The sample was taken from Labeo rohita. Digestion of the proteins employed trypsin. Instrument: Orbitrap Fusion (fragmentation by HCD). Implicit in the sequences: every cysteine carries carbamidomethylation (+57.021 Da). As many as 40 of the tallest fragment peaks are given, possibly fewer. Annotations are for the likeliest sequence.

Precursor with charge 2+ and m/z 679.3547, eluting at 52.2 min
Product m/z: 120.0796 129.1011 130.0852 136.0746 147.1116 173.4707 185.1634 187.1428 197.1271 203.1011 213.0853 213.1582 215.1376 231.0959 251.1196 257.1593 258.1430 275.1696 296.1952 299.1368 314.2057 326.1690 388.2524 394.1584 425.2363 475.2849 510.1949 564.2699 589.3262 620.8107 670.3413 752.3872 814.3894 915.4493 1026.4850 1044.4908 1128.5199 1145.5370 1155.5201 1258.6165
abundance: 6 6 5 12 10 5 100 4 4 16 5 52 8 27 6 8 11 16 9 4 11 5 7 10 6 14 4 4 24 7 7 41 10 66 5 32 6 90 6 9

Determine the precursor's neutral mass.
1356.695 Da, the result of (m/z minus 1.00728) times 2.

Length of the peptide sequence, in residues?
The peptide is 11 residues long.

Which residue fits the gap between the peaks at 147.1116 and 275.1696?
They sit 128.0580 apart, and that matches glutamine (Q) (residue mass 128.0586).

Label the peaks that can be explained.
| m/z | ion |
|---|---|
| 147.1116 | y1 +K |
| 275.1696 | y2 +Q |
| 388.2524 | y3 +I |
| 475.2849 | y4 +S |
| 589.3262 | y5 +N |
| 752.3872 | y6 +Y |
| 915.4493 | y7 +Y |
| 1044.4908 | y8 +E |
| 1145.5370 | y9 +T |
| 1258.6165 | y10 +L |
| 213.1582 | b2 +VL |
| 314.2057 | b3 +T |
| 129.1011 | y1-H2O |
| 130.0852 | y1-NH3 |
| 257.1593 | y2-H2O |
| 258.1430 | y2-NH3 |
| 1026.4850 | y8-H2O |
| 1128.5199 | y9-NH3 |
| 564.2699 | y9-H2O++ |
| 620.8107 | y10-H2O++ |
| 296.1952 | b3-H2O |
| 425.2363 | b4-H2O |
| 185.1634 | a2 |
| 670.3413 | precursor-H2O++ |
| 187.1428 | int LT-CO |
| 197.1271 | int LT-H2O |
| 203.1011 | int TE-CO |
| 213.0853 | int TE-H2O |
| 215.1376 | int LT |
| 231.0959 | int TE |
| 394.1584 | int TEY |
| 136.0746 | immonium Y |

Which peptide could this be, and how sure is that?
VLTEYYNSIQK, confident

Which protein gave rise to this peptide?
Bifunctional 3'-phosphoadenosine 5'-phosphosulfate synthase 2 (H4Q32_011006, A0ABQ8LUK1), residues 651 to 661 (other genes whose proteins hold it: 1).

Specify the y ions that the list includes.
y1, y2, y3, y4, y5, y6, y7, y8, y9 and y10.

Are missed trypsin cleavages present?
No missed sites.

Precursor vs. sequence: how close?
Calculated m/z: 679.3535; error: +1.7 ppm.